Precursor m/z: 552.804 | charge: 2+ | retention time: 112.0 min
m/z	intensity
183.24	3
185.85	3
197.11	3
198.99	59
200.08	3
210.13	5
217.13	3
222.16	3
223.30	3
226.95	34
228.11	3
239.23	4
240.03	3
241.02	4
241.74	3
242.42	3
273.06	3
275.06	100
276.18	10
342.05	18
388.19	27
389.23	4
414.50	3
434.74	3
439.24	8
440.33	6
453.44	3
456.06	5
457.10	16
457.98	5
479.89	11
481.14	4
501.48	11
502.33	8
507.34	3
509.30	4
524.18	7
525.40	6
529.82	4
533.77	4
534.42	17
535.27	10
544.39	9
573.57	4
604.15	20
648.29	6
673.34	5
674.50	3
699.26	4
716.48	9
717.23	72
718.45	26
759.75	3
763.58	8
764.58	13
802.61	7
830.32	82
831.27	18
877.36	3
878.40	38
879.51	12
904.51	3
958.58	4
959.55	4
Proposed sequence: (+26.02)-SLDDFLIKQ - 80%
Precursor neutral mass: 1103.593 Da
Annotation: 198.99: a2, 226.95: b2, 275.06: y2, 342.05: b3, 388.19: y3, 389.23: y3 M+1, 457.10: b4, 457.98: b4 M+1, 479.89: b8^2, 604.15: b5, 648.29: y5, 699.26: b6-H2O, 717.23: b6, 830.32: b7, 831.27: b7 M+1, 878.40: y7, 879.51: y7 M+1

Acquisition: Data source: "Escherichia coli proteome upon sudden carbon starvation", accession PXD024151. Organism: Escherichia coli. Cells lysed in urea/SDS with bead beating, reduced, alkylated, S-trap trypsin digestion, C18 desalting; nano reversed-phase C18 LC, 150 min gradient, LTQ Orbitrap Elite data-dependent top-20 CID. Conditions of this sample: material: cells. Digested with trypsin. MS instrument: LTQ Orbitrap Elite | fragmentation: CID. Fragment m/z values are accurate only to about 0.5.